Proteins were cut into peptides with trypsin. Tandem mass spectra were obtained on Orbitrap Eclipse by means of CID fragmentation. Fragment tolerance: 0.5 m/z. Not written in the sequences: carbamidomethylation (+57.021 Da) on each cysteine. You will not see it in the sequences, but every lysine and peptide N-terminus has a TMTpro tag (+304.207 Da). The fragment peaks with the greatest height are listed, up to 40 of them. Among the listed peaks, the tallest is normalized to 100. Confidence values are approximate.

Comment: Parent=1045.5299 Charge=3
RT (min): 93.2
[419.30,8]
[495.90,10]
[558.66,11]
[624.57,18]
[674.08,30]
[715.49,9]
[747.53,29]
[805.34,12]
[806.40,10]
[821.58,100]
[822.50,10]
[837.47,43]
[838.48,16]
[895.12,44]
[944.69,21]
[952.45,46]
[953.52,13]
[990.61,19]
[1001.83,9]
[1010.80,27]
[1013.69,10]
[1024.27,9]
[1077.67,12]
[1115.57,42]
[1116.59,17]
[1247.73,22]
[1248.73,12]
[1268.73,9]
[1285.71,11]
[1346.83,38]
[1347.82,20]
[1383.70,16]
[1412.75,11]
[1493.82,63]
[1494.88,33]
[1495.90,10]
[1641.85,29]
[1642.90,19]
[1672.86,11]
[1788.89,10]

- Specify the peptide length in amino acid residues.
  23 amino acid residues.

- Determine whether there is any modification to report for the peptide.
  Yes. On the peptide: oxidation on M11.

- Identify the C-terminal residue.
  The residue is lysine (K).

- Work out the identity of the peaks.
  837.47 y4, 419.30 y4++, 952.45 y5 +D, 1115.57 y6 +Y, 1285.71 y8 +GI, 715.49 y10++ +GS, 1641.85 y12 +PD, 821.58 y12++, 1788.89 y13 +M[Oxidation], 895.12 y13++, 944.69 y14++ +V, 990.61 b6, 495.90 b6++, 1077.67 b7 +S, 1247.73 b9 +GI, 624.57 b9++, 1346.83 b10 +V, 674.08 b10++, 1493.82 b11 +M[Oxidation], 747.53 b11++, 1010.80 b17++, 1268.73 y8-NH3, 1412.75 y10-NH3, 1001.83 b17-H2O++, 838.48 y4 isotope, 953.52 y5 isotope, 1116.59 y6 isotope, 1248.73 b9 isotope, 1347.82 b10 isotope, 1494.88 b11 isotope, 1642.90 y12 isotope

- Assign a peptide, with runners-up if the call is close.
  VLECLASGIVM[Oxidation]PDGSGIYDPCEK, 99%

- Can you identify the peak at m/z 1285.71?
  For m/z 1285.71, the assignment is y8: the last 8 residues (GIYDPCEK), charge 1+.